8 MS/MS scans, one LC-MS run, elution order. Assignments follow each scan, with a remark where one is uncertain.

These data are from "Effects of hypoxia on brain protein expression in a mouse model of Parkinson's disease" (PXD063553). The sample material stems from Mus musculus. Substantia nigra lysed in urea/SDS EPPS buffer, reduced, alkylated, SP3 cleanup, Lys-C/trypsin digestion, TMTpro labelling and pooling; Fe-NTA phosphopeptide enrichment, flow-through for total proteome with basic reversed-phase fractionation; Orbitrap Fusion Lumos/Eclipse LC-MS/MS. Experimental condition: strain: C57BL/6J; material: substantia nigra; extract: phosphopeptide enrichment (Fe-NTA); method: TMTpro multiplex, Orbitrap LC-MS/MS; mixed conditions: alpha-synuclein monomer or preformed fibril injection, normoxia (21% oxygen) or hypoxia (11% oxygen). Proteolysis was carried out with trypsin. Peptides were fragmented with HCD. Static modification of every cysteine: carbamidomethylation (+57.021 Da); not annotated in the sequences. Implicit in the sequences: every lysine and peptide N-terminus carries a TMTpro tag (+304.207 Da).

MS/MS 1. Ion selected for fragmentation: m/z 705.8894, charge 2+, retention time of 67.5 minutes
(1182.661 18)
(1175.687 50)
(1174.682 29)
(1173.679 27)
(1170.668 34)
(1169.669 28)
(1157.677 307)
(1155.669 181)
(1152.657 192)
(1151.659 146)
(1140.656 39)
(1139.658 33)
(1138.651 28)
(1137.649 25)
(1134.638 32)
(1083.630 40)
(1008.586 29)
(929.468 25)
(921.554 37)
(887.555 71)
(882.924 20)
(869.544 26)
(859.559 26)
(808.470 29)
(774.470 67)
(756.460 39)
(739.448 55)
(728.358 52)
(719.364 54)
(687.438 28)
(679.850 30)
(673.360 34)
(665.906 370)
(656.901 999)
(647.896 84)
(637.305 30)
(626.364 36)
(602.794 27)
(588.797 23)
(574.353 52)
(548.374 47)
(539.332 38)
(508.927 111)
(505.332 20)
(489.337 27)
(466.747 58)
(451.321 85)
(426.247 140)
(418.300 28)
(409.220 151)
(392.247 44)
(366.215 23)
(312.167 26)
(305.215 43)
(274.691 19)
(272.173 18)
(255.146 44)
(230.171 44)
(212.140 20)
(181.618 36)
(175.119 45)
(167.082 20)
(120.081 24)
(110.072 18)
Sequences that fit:
* SLS[+79.9663]LSLPGPR (prob. 99%)
Matched intensity: 42% | Bonds covered: 8 of 9 | Species: Mus musculus | Order not shown by the fragments: P7-G8
Marked peaks:
(1182.661 18) <?>
(1175.687 50) <?>
(1174.682 29) <?>
(1173.679 27) <?>
(1170.668 34) <?>
(1169.669 28) <?>
(1157.677 307) <?>
(1155.669 181) <?>
(1152.657 192) <?>
(1151.659 146) <?>
(1140.656 39) <?>
(1139.658 33) <?>
(1138.651 28) <?>
(1137.649 25) <?>
(1134.638 32) <?>
(1083.630 40) <?>
(1008.586 29) <?>
(929.468 25) <?>
(921.554 37) <y9-H3PO4>
(887.555 71) <b6-H3PO4>
(882.924 20) <?>
(869.544 26) <?>
(859.559 26) <?>
(808.470 29) <y8-H3PO4>
(774.470 67) <b5-H3PO4>
(756.460 39) <?>
(739.448 55) <y7>
(728.358 52) <?>
(719.364 54) <?>
(687.438 28) <b4-H3PO4>
(679.850 30) <?>
(673.360 34) <?>
(665.906 370) <?>
(656.901 999) <precursor-H3PO4(2+)>
(647.896 84) <?>
(637.305 30) <?>
(626.364 36) <y6>
(602.794 27) <?>
(588.797 23) <?>
(574.353 52) <b3-H3PO4>
(548.374 47) <?>
(539.332 38) <y5>
(508.927 111) <?>
(505.332 20) <b2>
(489.337 27) <?>
(466.747 58) <?>
(451.321 85) <?>
(426.247 140) <y4>
(418.300 28) <?>
(409.220 151) <y4-NH3>
(392.247 44) <b1>
(366.215 23) <?>
(312.167 26) <y3-NH3>
(305.215 43) <intact tag>
(274.691 19) <?>
(272.173 18) <y2>
(255.146 44) <y2-NH3>
(230.171 44) <?>
(212.140 20) <?>
(181.618 36) <?>
(175.119 45) <y1>
(167.082 20) <?>
(120.081 24) <?>
(110.072 18) <?>

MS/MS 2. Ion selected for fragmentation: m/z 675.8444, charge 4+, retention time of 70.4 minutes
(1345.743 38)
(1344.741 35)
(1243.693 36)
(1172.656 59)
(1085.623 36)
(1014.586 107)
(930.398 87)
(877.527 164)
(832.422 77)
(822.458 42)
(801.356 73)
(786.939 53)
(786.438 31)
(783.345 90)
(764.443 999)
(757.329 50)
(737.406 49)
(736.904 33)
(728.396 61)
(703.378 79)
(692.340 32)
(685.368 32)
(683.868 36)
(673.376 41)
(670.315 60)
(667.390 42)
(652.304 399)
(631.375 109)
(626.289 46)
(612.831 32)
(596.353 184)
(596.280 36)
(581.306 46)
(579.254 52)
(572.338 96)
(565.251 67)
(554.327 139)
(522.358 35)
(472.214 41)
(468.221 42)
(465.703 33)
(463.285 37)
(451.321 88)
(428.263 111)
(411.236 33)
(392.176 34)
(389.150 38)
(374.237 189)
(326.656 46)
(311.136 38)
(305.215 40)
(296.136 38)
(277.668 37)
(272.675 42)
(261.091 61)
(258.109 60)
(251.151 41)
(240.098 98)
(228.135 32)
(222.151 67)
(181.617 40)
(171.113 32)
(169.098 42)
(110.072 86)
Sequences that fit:
* S[+79.9663]PTMEQAVQTASAHLPAPAPVGR (prob. 99%)
Matched intensity: 71% | Bonds covered: 16 of 22 | Species: Mus musculus | Order not shown by the fragments: P2-T3, Q6-A7, P18-A19, P20-R23
Marked peaks:
(1345.743 38) <y14 13C>
(1344.741 35) <y14>
(1243.693 36) <y13>
(1172.656 59) <y12>
(1085.623 36) <y11>
(1014.586 107) <y10>
(930.398 87) <b5>
(877.527 164) <y9>
(832.422 77) <b5-H3PO4>
(822.458 42) <?>
(801.356 73) <b4>
(786.939 53) <y16(2+) 13C>
(786.438 31) <y16(2+)>
(783.345 90) <b4-H2O>
(764.443 999) <y8>
(757.329 50) <?>
(737.406 49) <y15(2+) 13C>
(736.904 33) <y15(2+)>
(728.396 61) <y15-NH3(2+)>
(703.378 79) <b4-H3PO4>
(692.340 32) <?>
(685.368 32) <?>
(683.868 36) <?>
(673.376 41) <?>
(670.315 60) <b3>
(667.390 42) <y7>
(652.304 399) <b3-H2O>
(631.375 109) <?>
(626.289 46) <?>
(612.831 32) <?>
(596.353 184) <y6>
(596.280 36) <?>
(581.306 46) <?>
(579.254 52) <?>
(572.338 96) <b3-H3PO4>
(565.251 67) <?>
(554.327 139) <?>
(522.358 35) <?>
(472.214 41) <b1>
(468.221 42) <?>
(465.703 33) <?>
(463.285 37) <?>
(451.321 88) <?>
(428.263 111) <y4>
(411.236 33) <y4-NH3>
(392.176 34) <?>
(389.150 38) <MEQ internal>
(374.237 189) <?>
(326.656 46) <?>
(311.136 38) <?>
(305.215 40) <intact tag>
(296.136 38) <SAH internal>
(277.668 37) <?>
(272.675 42) <?>
(261.091 61) <ME internal>
(258.109 60) <EQ internal>
(251.151 41) <HL internal>
(240.098 98) <EQ-H2O internal>
(228.135 32) <VQ internal>
(222.151 67) <?>
(181.617 40) <?>
(171.113 32) <AV internal>
(169.098 42) <PA internal>
(110.072 86) <immonium H>

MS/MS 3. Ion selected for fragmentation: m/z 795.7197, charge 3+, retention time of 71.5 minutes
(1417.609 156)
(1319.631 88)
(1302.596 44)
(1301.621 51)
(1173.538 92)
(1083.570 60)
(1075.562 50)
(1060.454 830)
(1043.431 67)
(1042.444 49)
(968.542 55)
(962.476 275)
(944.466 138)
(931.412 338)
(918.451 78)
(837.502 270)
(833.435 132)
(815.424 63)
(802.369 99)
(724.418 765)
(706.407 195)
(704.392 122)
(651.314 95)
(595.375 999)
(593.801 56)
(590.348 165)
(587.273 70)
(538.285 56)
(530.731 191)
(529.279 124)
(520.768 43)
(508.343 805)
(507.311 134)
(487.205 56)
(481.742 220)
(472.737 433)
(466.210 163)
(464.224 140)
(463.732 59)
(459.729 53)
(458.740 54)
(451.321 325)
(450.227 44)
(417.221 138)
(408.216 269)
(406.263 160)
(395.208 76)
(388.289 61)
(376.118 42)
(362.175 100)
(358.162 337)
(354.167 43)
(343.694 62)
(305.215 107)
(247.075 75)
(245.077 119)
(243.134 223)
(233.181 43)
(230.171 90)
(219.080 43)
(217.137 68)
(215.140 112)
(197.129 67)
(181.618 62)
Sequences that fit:
* TTT[+79.9663]NEELEDMLESGK (prob. 95%)
Matched intensity: 69% | Bonds covered: 13 of 14 | Species: Mus musculus | Order not shown by the fragments: T3-N4
Marked peaks:
(1417.609 156) <b9>
(1319.631 88) <b9-H3PO4>
(1302.596 44) <?>
(1301.621 51) <?>
(1173.538 92) <b7>
(1083.570 60) <y7>
(1075.562 50) <b7-H3PO4>
(1060.454 830) <b6>
(1043.431 67) <b6-NH3>
(1042.444 49) <b6-H2O>
(968.542 55) <y6>
(962.476 275) <b6-H3PO4>
(944.466 138) <?>
(931.412 338) <b5>
(918.451 78) <?>
(837.502 270) <y5>
(833.435 132) <b5-H3PO4>
(815.424 63) <?>
(802.369 99) <b4>
(724.418 765) <y4>
(706.407 195) <y4-H2O>
(704.392 122) <b4-H3PO4>
(651.314 95) <?>
(595.375 999) <y3>
(593.801 56) <?>
(590.348 165) <b3-H3PO4>
(587.273 70) <?>
(538.285 56) <?>
(530.731 191) <?>
(529.279 124) <?>
(520.768 43) <?>
(508.343 805) <y2>
(507.311 134) <b2>
(487.205 56) <ELED internal>
(481.742 220) <?>
(472.737 433) <?>
(466.210 163) <?>
(464.224 140) <?>
(463.732 59) <?>
(459.729 53) <?>
(458.740 54) <?>
(451.321 325) <y1>
(450.227 44) <?>
(417.221 138) <?>
(408.216 269) <?>
(406.263 160) <b1>
(395.208 76) <?>
(388.289 61) <?>
(376.118 42) <EDM internal>
(362.175 100) <?>
(358.162 337) <LED internal>
(354.167 43) <?>
(343.694 62) <?>
(305.215 107) <intact tag>
(247.075 75) <DM internal>
(245.077 119) <ED internal>
(243.134 223) <EL internal>
(233.181 43) <?>
(230.171 90) <?>
(219.080 43) <DM-CO internal>
(217.137 68) <?>
(215.140 112) <EL-CO internal>
(197.129 67) <?>
(181.618 62) <?>

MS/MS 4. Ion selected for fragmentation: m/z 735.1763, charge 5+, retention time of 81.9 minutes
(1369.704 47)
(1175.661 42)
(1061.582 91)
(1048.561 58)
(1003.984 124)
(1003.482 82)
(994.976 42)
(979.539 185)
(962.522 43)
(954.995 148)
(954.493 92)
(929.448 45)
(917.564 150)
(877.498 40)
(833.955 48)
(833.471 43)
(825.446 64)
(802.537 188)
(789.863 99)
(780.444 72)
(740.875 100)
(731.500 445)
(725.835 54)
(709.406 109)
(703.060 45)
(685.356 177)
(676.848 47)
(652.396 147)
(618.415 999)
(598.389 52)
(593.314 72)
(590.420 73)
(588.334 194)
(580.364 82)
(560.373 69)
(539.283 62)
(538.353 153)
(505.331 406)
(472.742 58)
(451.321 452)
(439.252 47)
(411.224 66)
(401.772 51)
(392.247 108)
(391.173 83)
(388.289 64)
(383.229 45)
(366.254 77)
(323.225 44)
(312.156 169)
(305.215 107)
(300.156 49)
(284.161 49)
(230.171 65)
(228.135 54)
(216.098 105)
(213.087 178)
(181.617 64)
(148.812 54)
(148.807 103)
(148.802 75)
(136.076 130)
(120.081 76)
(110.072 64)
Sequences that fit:
* SLLLADSNGYTNLPDVVQPSHS[+79.9663]PTENSK (prob. 98%)
Matched intensity: 72% | Bonds covered: 12 of 27 | Species: Mus musculus | Order not shown by the fragments: S7-G9, Y10-L13, P14-S22, P23-E25
Marked peaks:
(1369.704 47) <y10-H3PO4>
(1175.661 42) <b9>
(1061.582 91) <?>
(1048.561 58) <y7-H3PO4>
(1003.984 124) <y15(2+) 13C>
(1003.482 82) <y15(2+)>
(994.976 42) <y15-NH3(2+)>
(979.539 185) <y6>
(962.522 43) <y6-NH3>
(954.995 148) <y15-H3PO4(2+) 13C>
(954.493 92) <y15-H3PO4(2+)>
(929.448 45) <?>
(917.564 150) <b6>
(877.498 40) <?>
(833.955 48) <?>
(833.471 43) <?>
(825.446 64) <?>
(802.537 188) <b5>
(789.863 99) <y11-NH3(2+)>
(780.444 72) <?>
(740.875 100) <?>
(731.500 445) <b4>
(725.835 54) <y10-NH3(2+)>
(709.406 109) <?>
(703.060 45) <?>
(685.356 177) <y10-H3PO4(2+)>
(676.848 47) <?>
(652.396 147) <y3>
(618.415 999) <b3>
(598.389 52) <?>
(593.314 72) <y8-H3PO4(2+)>
(590.420 73) <a3>
(588.334 194) <?>
(580.364 82) <?>
(560.373 69) <?>
(539.283 62) <PDVVQ internal>
(538.353 153) <y2>
(505.331 406) <b2>
(472.742 58) <?>
(451.321 452) <y1>
(439.252 47) <?>
(411.224 66) <PDVV internal>
(401.772 51) <?>
(392.247 108) <b1>
(391.173 83) <?>
(388.289 64) <?>
(383.229 45) <?>
(366.254 77) <?>
(323.225 44) <?>
(312.156 169) <PDV internal>
(305.215 107) <intact tag>
(300.156 49) <LAD internal>
(284.161 49) <?>
(230.171 65) <?>
(228.135 54) <NL internal>
(216.098 105) <TN internal>
(213.087 178) <PD internal>
(181.617 64) <?>
(148.812 54) <?>
(148.807 103) <?>
(148.802 75) <?>
(136.076 130) <immonium Y>
(120.081 76) <?>
(110.072 64) <immonium H>

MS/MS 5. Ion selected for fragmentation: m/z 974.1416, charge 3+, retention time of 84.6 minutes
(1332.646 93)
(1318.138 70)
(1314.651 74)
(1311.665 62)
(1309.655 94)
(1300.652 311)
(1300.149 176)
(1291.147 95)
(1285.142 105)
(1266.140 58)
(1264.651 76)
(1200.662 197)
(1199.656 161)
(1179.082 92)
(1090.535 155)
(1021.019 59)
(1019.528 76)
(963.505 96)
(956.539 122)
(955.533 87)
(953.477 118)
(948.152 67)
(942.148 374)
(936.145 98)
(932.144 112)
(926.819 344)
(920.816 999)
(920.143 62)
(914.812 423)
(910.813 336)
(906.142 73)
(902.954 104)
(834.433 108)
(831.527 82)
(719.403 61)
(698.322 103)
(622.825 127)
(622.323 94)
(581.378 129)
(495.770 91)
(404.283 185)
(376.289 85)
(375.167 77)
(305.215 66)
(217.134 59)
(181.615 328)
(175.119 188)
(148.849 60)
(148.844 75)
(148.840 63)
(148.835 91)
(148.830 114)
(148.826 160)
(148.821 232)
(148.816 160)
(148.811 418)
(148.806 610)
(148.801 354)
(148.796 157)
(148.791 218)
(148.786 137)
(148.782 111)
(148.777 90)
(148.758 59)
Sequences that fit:
* VWEDRPSS[+79.9663]AGSTPFPYNPLIM[+15.9949]R (prob. 45%)
* VWEDRPS[+79.9663]SAGSTPFPYNPLIM[+15.9949]R (prob. 30%)
* something else (prob. 25%)
Marked peaks, taking the likeliest candidate:
(1332.646 93) <?>
(1318.138 70) <?>
(1314.651 74) <?>
(1311.665 62) <?>
(1309.655 94) <?>
(1300.652 311) <?>
(1300.149 176) <?>
(1291.147 95) <?>
(1285.142 105) <?>
(1266.140 58) <?>
(1264.651 76) <?>
(1200.662 197) <y10-CH4SO 13C>
(1199.656 161) <y10-CH4SO>
(1179.082 92) <?>
(1090.535 155) <?>
(1021.019 59) <?>
(1019.528 76) <y8>
(963.505 96) <?>
(956.539 122) <?>
(955.533 87) <y8-CH4SO>
(953.477 118) <?>
(948.152 67) <?>
(942.148 374) <?>
(936.145 98) <?>
(932.144 112) <?>
(926.819 344) <?>
(920.816 999) <?>
(920.143 62) <?>
(914.812 423) <?>
(910.813 336) <?>
(906.142 73) <?>
(902.954 104) <?>
(834.433 108) <b4>
(831.527 82) <?>
(719.403 61) <b3>
(698.322 103) <b9-NH3(2+)>
(622.825 127) <b8-H3PO4(2+) 13C>
(622.323 94) <b8-H3PO4(2+)>
(581.378 129) <y5-CH4SO>
(495.770 91) <b5(2+)>
(404.283 185) <b1>
(376.289 85) <a1>
(375.167 77) <?>
(305.215 66) <intact tag>
(217.134 59) <?>
(181.615 328) <?>
(175.119 188) <y1>
(148.849 60) <?>
(148.844 75) <?>
(148.840 63) <?>
(148.835 91) <?>
(148.830 114) <?>
(148.826 160) <?>
(148.821 232) <?>
(148.816 160) <?>
(148.811 418) <?>
(148.806 610) <?>
(148.801 354) <?>
(148.796 157) <?>
(148.791 218) <?>
(148.786 137) <?>
(148.782 111) <?>
(148.777 90) <?>
(148.758 59) <?>

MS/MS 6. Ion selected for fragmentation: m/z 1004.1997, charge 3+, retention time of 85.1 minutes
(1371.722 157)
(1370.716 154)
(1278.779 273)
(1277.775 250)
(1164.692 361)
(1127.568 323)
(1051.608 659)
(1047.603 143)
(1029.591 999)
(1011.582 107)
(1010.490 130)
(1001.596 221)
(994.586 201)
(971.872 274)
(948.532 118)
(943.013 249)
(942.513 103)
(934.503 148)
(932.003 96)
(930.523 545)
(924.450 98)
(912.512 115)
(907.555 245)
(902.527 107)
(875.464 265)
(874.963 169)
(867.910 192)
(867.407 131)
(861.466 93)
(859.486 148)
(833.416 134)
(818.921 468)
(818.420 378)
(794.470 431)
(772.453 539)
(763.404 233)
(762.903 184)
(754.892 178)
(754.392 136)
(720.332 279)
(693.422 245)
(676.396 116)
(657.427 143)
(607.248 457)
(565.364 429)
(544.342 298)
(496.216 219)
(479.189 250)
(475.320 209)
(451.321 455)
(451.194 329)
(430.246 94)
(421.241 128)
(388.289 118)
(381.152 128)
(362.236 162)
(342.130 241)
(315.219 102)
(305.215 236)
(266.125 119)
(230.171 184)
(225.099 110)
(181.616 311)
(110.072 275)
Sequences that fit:
* GLS[+79.9663]LDSAVPEDHQLLGSLTQNK (prob. 99%)
Matched intensity: 75% | Bonds covered: 12 of 21 | Species: Mus musculus | Order not shown by the fragments: S3-V8, P9-Q13
Marked peaks:
(1371.722 157) <b11-H3PO4 13C>
(1370.716 154) <b11-H3PO4>
(1278.779 273) <y9 13C>
(1277.775 250) <y9>
(1164.692 361) <y8>
(1127.568 323) <b8>
(1051.608 659) <y7>
(1047.603 143) <?>
(1029.591 999) <b8-H3PO4>
(1011.582 107) <?>
(1010.490 130) <b7-H2O>
(1001.596 221) <?>
(994.586 201) <y6>
(971.872 274) <?>
(948.532 118) <?>
(943.013 249) <?>
(942.513 103) <y14(2+)>
(934.503 148) <?>
(932.003 96) <?>
(930.523 545) <b7-H3PO4>
(924.450 98) <?>
(912.512 115) <?>
(907.555 245) <y5>
(902.527 107) <?>
(875.464 265) <b14-H3PO4(2+) 13C>
(874.963 169) <b14-H3PO4(2+)>
(867.910 192) <b13(2+) 13C>
(867.407 131) <b13(2+)>
(861.466 93) <?>
(859.486 148) <b6-H3PO4>
(833.416 134) <?>
(818.921 468) <b13-H3PO4(2+) 13C>
(818.420 378) <b13-H3PO4(2+)>
(794.470 431) <y4>
(772.453 539) <b5-H3PO4>
(763.404 233) <?>
(762.903 184) <?>
(754.892 178) <b12-H3PO4(2+) 13C>
(754.392 136) <b12-H3PO4(2+)>
(720.332 279) <PEDHQL internal>
(693.422 245) <y3>
(676.396 116) <y3-NH3>
(657.427 143) <b4-H3PO4>
(607.248 457) <PEDHQ internal>
(565.364 429) <y2>
(544.342 298) <b3-H3PO4>
(496.216 219) <?>
(479.189 250) <PEDH internal>
(475.320 209) <b2>
(451.321 455) <y1>
(451.194 329) <?>
(430.246 94) <?>
(421.241 128) <?>
(388.289 118) <?>
(381.152 128) <DHQ internal>
(362.236 162) <b1>
(342.130 241) <PED internal>
(315.219 102) <?>
(305.215 236) <intact tag>
(266.125 119) <HQ internal>
(230.171 184) <?>
(225.099 110) <?>
(181.616 311) <?>
(110.072 275) <immonium H>

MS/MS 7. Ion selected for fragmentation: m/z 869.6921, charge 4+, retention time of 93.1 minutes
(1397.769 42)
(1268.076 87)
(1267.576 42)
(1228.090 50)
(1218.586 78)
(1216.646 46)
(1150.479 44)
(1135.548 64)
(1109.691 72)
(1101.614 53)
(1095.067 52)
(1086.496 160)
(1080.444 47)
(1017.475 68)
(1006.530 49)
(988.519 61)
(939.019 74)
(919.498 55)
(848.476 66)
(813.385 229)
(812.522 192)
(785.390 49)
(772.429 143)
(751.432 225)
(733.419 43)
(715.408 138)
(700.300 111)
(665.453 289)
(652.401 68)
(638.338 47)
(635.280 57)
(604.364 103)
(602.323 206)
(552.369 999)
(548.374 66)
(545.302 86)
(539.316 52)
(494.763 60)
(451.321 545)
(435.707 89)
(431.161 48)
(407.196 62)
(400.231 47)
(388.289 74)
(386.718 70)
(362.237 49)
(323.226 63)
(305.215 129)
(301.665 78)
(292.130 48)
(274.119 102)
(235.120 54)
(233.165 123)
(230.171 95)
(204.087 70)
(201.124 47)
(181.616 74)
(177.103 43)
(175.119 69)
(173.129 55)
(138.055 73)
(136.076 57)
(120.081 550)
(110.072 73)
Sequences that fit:
* GNS[+79.9663]GLGFSIAGGTDNPHIGDDPSIFITK (prob. 90%)
Matched intensity: 65% | Bonds covered: 9 of 27 | Order not shown by the fragments: N2-G4, G6-F7, S8-D21, P22-I24
Marked peaks:
(1397.769 42) <?>
(1268.076 87) <b23-NH3(2+) 13C>
(1267.576 42) <b23-NH3(2+)>
(1228.090 50) <?>
(1218.586 78) <?>
(1216.646 46) <?>
(1150.479 44) <?>
(1135.548 64) <?>
(1109.691 72) <y7>
(1101.614 53) <?>
(1095.067 52) <?>
(1086.496 160) <b8-H2O>
(1080.444 47) <?>
(1017.475 68) <b7>
(1006.530 49) <b8-H3PO4>
(988.519 61) <?>
(939.019 74) <?>
(919.498 55) <b7-H3PO4>
(848.476 66) <?>
(813.385 229) <b5>
(812.522 192) <y4>
(785.390 49) <a5>
(772.429 143) <b6-H3PO4>
(751.432 225) <?>
(733.419 43) <?>
(715.408 138) <b5-H3PO4>
(700.300 111) <b4>
(665.453 289) <y3>
(652.401 68) <?>
(638.338 47) <?>
(635.280 57) <PHIGDD internal>
(604.364 103) <?>
(602.323 206) <b4-H3PO4>
(552.369 999) <y2>
(548.374 66) <?>
(545.302 86) <b3-H3PO4>
(539.316 52) <?>
(494.763 60) <?>
(451.321 545) <y1>
(435.707 89) <?>
(431.161 48) <?>
(407.196 62) <?>
(400.231 47) <?>
(388.289 74) <?>
(386.718 70) <?>
(362.237 49) <b1>
(323.226 63) <?>
(305.215 129) <intact tag>
(301.665 78) <?>
(292.130 48) <GFS internal>
(274.119 102) <GFS-H2O internal>
(235.120 54) <PH internal>
(233.165 123) <?>
(230.171 95) <?>
(204.087 70) <?>
(201.124 47) <SI internal>
(181.616 74) <?>
(177.103 43) <?>
(175.119 69) <?>
(173.129 55) <SI-CO internal>
(138.055 73) <?>
(136.076 57) <?>
(120.081 550) <immonium F>
(110.072 73) <immonium H>

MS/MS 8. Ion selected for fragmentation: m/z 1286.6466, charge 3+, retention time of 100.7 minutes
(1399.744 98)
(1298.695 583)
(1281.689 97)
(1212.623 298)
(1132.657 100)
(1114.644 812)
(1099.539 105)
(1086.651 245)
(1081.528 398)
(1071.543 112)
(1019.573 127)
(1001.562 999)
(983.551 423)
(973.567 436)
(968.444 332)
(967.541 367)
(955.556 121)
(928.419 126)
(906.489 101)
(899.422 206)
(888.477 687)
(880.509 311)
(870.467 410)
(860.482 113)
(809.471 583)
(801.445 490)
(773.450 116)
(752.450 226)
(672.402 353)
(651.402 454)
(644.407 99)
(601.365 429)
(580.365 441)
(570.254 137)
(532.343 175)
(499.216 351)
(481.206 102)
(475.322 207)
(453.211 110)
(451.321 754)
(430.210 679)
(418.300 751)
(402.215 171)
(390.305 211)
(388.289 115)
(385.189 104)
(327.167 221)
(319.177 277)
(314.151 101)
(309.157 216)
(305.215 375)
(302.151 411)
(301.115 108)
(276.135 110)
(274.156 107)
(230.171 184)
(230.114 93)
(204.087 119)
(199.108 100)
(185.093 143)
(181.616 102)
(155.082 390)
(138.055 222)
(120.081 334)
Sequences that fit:
* LGGS[+79.9663]AESLIPGFQPTQGDAFTTPSFSAGTAEK (prob. 99%)
Matched intensity: 77% | Bonds covered: 15 of 31 | Species: Mus musculus | Order not shown by the fragments: S4-E6, S7-L8, P10-T21, P23-F25
Marked peaks:
(1399.744 98) <y11>
(1298.695 583) <y10>
(1281.689 97) <?>
(1212.623 298) <b9>
(1132.657 100) <?>
(1114.644 812) <b9-H3PO4>
(1099.539 105) <b8>
(1086.651 245) <?>
(1081.528 398) <b8-H2O>
(1071.543 112) <a8>
(1019.573 127) <?>
(1001.562 999) <b8-H3PO4>
(983.551 423) <?>
(973.567 436) <?>
(968.444 332) <b7-H2O>
(967.541 367) <y7>
(955.556 121) <?>
(928.419 126) <?>
(906.489 101) <?>
(899.422 206) <b6>
(888.477 687) <b7-H3PO4>
(880.509 311) <y6>
(870.467 410) <?>
(860.482 113) <?>
(809.471 583) <y5>
(801.445 490) <b6-H3PO4>
(773.450 116) <?>
(752.450 226) <y4>
(672.402 353) <b5-H3PO4>
(651.402 454) <y3>
(644.407 99) <?>
(601.365 429) <b4-H3PO4>
(580.365 441) <y2>
(570.254 137) <PTQGDA internal>
(532.343 175) <b3>
(499.216 351) <PTQGD internal>
(481.206 102) <?>
(475.322 207) <b2>
(453.211 110) <?>
(451.321 754) <y1>
(430.210 679) <PGFQ internal>
(418.300 751) <b1>
(402.215 171) <?>
(390.305 211) <a1>
(388.289 115) <?>
(385.189 104) <?>
(327.167 221) <QPT internal>
(319.177 277) <?>
(314.151 101) <?>
(309.157 216) <QPT-H2O internal>
(305.215 375) <intact tag>
(302.151 411) <PGF internal>
(301.115 108) <QGD internal>
(276.135 110) <FQ internal>
(274.156 107) <?>
(230.171 184) <?>
(230.114 93) <TQ internal>
(204.087 119) <?>
(199.108 100) <PT internal>
(185.093 143) <PS internal>
(181.616 102) <?>
(155.082 390) <PG internal>
(138.055 222) <?>
(120.081 334) <immonium F>